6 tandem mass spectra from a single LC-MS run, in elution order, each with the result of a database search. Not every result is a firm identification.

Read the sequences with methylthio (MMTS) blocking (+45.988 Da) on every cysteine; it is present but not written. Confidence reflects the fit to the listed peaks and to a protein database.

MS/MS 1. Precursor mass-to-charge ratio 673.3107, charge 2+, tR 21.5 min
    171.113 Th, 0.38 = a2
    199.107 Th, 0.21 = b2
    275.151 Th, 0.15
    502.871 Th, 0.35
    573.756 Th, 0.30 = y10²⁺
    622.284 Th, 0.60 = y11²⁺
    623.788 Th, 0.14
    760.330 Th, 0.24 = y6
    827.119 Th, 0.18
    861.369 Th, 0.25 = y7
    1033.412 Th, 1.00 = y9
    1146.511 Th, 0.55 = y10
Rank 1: TPLGDTTHTCPR as its M+1 isotope
Confidence: highly likely
Next best: -
Theoretical neutral mass: 1343.5962 Da
Measured neutral mass: 1344.607 Da (M+1 peak)

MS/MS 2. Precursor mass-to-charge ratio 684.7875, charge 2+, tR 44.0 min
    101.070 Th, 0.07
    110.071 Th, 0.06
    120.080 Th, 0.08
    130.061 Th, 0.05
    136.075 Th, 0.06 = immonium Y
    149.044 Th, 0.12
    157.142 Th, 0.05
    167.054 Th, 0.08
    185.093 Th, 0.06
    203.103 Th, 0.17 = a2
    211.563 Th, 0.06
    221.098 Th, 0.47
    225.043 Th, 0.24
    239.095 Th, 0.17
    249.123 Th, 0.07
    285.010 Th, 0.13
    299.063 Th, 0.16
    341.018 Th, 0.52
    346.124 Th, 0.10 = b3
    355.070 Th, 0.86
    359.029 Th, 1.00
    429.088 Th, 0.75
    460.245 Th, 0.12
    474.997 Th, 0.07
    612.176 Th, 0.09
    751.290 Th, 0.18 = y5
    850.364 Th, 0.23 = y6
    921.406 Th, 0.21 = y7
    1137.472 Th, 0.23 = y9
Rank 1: TEDTAVYYCTR as its M+1 isotope
Confidence: almost certain
Next best: -
Theoretical neutral mass: 1366.5533 Da
Measured neutral mass: 1367.560 Da (M+1 peak)

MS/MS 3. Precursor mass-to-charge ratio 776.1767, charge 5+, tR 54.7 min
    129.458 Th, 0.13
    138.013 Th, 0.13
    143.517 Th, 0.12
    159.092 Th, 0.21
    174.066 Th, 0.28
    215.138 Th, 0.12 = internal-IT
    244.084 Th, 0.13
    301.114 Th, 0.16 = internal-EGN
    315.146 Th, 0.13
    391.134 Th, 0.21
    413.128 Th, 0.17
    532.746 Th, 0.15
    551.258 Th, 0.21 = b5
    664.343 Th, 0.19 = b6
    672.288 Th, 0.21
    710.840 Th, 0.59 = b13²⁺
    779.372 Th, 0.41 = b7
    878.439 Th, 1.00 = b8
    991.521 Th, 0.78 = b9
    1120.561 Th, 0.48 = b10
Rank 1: LGEHNIDVLEGNEQFINAAKIITHPNFNGNTLDND
Confidence: about even
Next best: -
Measured neutral mass: 3875.847 Da

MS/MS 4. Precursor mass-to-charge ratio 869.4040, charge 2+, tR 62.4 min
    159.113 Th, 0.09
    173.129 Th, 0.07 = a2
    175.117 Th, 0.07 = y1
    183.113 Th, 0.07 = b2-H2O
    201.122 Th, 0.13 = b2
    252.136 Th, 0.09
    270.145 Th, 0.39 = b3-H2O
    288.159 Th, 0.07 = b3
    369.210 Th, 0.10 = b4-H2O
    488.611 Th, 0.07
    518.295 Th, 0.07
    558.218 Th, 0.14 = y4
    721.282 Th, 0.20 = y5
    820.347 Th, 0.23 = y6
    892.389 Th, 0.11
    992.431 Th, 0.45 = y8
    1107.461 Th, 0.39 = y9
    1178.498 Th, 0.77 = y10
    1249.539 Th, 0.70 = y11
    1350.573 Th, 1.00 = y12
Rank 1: LSSVTAADTAVYYCAR as its M+1 isotope
Confidence: almost certain
Next best: -
Theoretical neutral mass: 1735.7909 Da
Measured neutral mass: 1736.793 Da (M+1 peak)

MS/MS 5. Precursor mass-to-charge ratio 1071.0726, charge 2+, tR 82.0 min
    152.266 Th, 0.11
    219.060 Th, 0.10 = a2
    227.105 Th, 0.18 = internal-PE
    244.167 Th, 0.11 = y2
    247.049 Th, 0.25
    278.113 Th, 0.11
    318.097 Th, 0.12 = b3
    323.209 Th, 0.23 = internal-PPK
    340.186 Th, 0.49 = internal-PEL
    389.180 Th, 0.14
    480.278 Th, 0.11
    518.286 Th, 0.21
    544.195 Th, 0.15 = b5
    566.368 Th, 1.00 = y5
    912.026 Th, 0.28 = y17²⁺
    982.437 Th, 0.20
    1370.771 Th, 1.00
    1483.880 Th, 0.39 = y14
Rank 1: CPAPELLGGPSVFLFPPKPK as its M+1 isotope
Confidence: highly likely
Next best: -
Theoretical neutral mass: 2139.1261 Da
Measured neutral mass: 2140.131 Da (M+1 peak)

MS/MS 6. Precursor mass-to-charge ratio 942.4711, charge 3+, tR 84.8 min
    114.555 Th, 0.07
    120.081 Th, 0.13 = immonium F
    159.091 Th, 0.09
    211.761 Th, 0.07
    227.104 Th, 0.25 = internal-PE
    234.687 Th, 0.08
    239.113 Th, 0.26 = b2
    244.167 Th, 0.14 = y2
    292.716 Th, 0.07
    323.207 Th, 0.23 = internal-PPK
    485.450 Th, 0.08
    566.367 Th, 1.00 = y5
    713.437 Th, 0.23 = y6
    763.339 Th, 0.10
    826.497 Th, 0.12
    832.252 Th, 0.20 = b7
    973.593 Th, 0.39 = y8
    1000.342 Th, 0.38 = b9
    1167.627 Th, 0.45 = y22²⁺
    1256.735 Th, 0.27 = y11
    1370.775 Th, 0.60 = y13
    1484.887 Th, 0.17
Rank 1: THTCPPCPAPELLGGPSVFLFPPKPK as its M+3 isotope
Confidence: highly likely
Next best: -
Theoretical neutral mass: 2821.3828 Da
Measured neutral mass: 2824.391 Da (M+3 peak)

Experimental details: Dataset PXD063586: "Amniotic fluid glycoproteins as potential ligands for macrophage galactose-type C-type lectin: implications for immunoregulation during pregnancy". This sample is of Homo sapiens origin. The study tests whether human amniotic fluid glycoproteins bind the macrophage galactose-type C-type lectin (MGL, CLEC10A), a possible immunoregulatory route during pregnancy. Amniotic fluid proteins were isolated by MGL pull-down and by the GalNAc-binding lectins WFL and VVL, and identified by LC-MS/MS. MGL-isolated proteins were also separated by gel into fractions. Sample details: material: amniotic fluid. Digestion of the proteins employed trypsin. The spectra were recorded on Orbitrap Exploris 480.